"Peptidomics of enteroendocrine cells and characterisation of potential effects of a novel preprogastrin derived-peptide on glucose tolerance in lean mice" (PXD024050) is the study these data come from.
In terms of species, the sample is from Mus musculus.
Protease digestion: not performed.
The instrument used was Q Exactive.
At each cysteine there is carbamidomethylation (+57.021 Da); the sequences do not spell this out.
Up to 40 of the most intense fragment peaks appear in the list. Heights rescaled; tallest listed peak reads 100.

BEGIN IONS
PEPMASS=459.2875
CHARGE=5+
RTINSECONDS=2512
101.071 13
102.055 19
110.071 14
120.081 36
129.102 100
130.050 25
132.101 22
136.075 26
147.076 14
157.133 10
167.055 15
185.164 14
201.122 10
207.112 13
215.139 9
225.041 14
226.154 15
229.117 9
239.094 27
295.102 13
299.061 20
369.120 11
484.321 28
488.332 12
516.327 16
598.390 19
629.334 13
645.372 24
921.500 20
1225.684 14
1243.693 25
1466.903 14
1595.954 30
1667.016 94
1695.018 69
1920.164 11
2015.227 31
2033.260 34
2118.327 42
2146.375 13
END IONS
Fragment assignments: 147.076 is y1 | 598.390 is y5 | 629.334 is b6 | 1466.903 is b13 | 1595.954 is b14 | 1695.018 is b15 | 1920.164 is b17 | 2033.260 is b18 | 130.050 is y1-NH3 | 2015.227 is b18-H2O | 157.133 is a2 | 1667.016 is a15 | 101.071 is imm(Q) | 102.055 is imm(E)
Proposed peptides:
1. AIRSSNLKQLKKVEVPKLLQ (high)
Modifications: none
Elemental formula: C103H186N30O28
Calculated monoisotopic mass: 2291.4053 Da
Precursor mass error: -1.8 ppm
Matched intensity: 41%
Bonds covered: 7 of 19
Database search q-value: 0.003
Protein match: Leiomodin-1 (Lmod1, Q8BVA4)
Observed mass: 2291.401 Da
Stretches of unproven order: A1-N6, L7-V13, P16-K17